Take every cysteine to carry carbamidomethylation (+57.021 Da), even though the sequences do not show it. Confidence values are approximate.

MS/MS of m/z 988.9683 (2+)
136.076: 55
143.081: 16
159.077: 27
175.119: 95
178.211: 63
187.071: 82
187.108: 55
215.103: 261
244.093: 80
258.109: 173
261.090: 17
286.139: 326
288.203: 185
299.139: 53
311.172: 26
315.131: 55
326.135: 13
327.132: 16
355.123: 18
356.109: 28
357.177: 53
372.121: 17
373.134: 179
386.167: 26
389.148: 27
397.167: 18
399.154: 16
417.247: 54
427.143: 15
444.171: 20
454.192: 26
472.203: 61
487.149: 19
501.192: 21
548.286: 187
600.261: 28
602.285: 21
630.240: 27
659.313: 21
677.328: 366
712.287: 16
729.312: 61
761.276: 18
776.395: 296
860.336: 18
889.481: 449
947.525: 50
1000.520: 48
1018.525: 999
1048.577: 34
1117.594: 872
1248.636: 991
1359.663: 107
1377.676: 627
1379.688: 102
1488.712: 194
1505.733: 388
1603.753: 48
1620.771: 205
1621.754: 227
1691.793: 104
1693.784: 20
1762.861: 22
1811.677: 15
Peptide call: VDAADQEMVELVEMEIR
Confidence: confident, 99%
Molecular formula: C82H137N21O31S2
Error: -0.5 ppm
Share of listed intensity explained: 89%
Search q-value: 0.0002
Protein match: Elongation factor Tu (LOC113491704, A0A7E5V8K9)
Protein's organism: Trichoplusia ni
Neutral mass: 1975.922 Da
Order taken from the database: V1-D2
Assignments: {"y1": 175.119, "y2": 288.203, "y3": 417.247, "y4": 548.286, "y5": 677.328, "y6": 776.395, "y7": 889.481, "y8": 1018.525, "y9": 1117.594, "y10": 1248.636, "y11": 1377.676, "y12": 1505.733, "y13": 1620.771, "y14": 1691.793, "b2": 215.103, "b3": 286.139, "b4": 357.177, "b5": 472.203, "b6": 600.261, "b7": 729.312, "b8": 860.336, "y5-H2O": 659.313, "y8-H2O": 1000.520, "y11-H2O": 1359.663, "y12-NH3": 1488.712, "b5-H2O": 454.192, "a2": 187.108, "internal AA": 143.081, "internal DA-CO": 159.077, "internal DA": 187.071, "internal DQ": 244.093, "internal QE": 258.109, "internal EM": 261.090, "internal ADQ": 315.131, "internal DQE-H2O": 355.123, "internal DQE": 373.134, "internal AADQ": 386.167, "internal QEM": 389.148, "internal ADQE": 444.171}

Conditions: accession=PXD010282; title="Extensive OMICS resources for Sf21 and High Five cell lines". Species listed for the study: Spodoptera frugiperda and Trichoplusia ni. Experimental condition: strain: High Five; material: cells; extract: tryptic peptides, high pH reversed-phase prefractionated; method: MaxQuant Andromeda peak list, HCD FTMS. The digestion used trypsin. Multiply charged fragments may be listed at their singly charged m/z, since the data were charge-deconvoluted.